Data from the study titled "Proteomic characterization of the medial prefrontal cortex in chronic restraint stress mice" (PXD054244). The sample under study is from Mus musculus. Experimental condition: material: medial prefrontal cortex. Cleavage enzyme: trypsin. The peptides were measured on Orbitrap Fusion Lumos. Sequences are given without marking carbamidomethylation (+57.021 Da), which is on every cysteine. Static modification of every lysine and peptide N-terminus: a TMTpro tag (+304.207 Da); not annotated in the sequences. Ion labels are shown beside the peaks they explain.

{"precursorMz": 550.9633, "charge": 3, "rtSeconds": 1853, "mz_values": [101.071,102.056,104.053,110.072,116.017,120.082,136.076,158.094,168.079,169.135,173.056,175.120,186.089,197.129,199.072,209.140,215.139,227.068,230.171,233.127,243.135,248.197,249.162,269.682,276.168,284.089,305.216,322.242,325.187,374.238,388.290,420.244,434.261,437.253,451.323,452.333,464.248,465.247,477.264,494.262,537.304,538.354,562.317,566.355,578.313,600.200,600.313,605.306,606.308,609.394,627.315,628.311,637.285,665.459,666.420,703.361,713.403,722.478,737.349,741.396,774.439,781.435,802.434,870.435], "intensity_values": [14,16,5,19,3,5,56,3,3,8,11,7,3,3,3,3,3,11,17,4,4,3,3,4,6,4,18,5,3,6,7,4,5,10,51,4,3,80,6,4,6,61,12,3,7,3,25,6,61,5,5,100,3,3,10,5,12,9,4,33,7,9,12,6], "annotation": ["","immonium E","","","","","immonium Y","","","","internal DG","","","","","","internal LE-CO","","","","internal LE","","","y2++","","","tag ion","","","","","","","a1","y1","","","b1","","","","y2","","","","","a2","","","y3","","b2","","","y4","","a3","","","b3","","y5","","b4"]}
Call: CYLEDGASK, confident, 99%
Modified residues: only the fixed ones
Chemical formula: C59[13C]14H117N13[15N]4O23S
Mass error: +6.1 ppm
Bond coverage: 8 of 8
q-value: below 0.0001
Taxon: Mus musculus
Observed mass: 1649.868 Da
Order not fixed by the main ion series: none